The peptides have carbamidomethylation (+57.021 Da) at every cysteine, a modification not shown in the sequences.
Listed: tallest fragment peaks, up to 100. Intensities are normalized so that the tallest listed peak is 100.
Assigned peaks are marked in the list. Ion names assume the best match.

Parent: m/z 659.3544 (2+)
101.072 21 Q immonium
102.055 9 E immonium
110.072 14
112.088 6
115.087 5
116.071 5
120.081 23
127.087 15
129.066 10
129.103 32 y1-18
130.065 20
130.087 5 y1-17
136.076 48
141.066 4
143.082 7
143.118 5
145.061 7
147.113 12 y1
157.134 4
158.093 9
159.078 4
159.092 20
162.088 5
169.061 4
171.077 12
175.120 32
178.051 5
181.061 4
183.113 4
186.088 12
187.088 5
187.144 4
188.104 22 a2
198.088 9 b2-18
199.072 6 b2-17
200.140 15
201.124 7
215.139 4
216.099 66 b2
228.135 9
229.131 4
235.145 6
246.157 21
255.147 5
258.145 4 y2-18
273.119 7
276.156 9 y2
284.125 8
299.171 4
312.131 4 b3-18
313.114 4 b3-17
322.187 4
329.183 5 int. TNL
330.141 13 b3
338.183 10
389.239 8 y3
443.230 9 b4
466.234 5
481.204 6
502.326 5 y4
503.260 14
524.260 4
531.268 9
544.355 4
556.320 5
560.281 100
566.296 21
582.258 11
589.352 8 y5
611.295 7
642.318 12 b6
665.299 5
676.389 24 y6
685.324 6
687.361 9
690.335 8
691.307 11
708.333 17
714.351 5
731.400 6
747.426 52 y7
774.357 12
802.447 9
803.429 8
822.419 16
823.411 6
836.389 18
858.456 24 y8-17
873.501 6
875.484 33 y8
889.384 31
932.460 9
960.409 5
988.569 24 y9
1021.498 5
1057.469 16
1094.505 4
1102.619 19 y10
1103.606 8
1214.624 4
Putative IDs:
1. NTNLQASSLLEK: 99%
Modified residues: none | Molecular formula: C55H96N16O21 | Theoretical neutral mass: 1316.6936 Da | Precursor mass error: +0.5 ppm | Explained intensity: 35% | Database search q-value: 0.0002 | Protein: protein adenylyltransferase (HWQ14_06885, A0A7H8UC87) | Protein's organism: Enterobacter cloacae | Observed mass: 1316.694 Da | Stretches of unproven order: N1-T2

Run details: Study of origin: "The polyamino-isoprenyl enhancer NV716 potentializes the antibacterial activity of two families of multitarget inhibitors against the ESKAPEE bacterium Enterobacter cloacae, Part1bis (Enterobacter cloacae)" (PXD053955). Species sampled: Enterobacter cloacae. Experimental condition: strain: ATCC 23355; material: cell lysate; extract: streptavidin enrichment of click-labelled proteins. Protease: trypsin. Instrument: Q Exactive Plus. Processing: isotope clusters collapsed and converted to charge 1; other peaks left as measured.